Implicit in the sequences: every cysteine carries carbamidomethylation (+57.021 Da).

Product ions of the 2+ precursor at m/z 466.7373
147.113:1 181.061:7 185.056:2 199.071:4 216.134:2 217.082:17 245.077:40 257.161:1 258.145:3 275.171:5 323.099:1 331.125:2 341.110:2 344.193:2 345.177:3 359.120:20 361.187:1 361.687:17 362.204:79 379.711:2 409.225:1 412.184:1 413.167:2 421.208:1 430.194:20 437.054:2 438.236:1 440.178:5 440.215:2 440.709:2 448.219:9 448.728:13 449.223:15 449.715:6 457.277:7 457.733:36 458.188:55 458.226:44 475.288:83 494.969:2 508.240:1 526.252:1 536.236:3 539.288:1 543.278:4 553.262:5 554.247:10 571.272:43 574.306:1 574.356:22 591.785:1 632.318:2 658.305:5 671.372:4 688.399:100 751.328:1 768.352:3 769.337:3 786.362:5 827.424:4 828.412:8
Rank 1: DENVLSQK [confident, 99%]
Formula: C38H65N11O16 | Calculated mass: 931.4611 Da | Backbone bonds with an ion: 7 of 7 | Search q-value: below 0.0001 | Order not shown by the fragments: none
Fragment annotation: y6+ (688.399), y4+ (475.288), y3+ (362.204), b4+ (458.188), prec-NH3++ (458.226), b5+ (571.272), b2+ (245.077), prec-H2O++ (457.733), y5+ (574.356), b3+ (359.120), a4+ (430.194), a2+ (217.082), b5-NH3+ (554.247), y4-H2O+ (457.277), b4-H2O+ (440.178), b5-H2O+ (553.262), b7+ (786.362), y2+ (275.171), b6+ (658.305), y6-NH3+ (671.372), a5+ (543.278), b7-NH3+ (769.337), b7-H2O+ (768.352), y3-NH3+ (345.177), y2-NH3+ (258.145), y3-H2O+ (344.193), b3-H2O+ (341.110), a3+ (331.125), y1+ (147.113), y2-H2O+ (257.161), y7++ (409.225)

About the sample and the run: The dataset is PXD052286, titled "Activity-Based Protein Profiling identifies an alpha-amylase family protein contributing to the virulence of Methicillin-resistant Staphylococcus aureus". The origin of the sample is Staphylococcus aureus. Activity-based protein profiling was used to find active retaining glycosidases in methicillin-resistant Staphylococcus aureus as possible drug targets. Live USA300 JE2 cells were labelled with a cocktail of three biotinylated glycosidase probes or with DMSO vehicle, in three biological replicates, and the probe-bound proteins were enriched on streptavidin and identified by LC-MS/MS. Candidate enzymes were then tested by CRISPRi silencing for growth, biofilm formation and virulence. Recorded for this sample: strain: USA300 JE2; material: cells; medium: tryptic soy agar with 100 mM MgCl2; time: 24 h growth; extract: streptavidin enrichment of probe-labelled proteins. Proteolysis: trypsin. Mass spectrometer: LTQ Orbitrap. Fragmentation method: CID.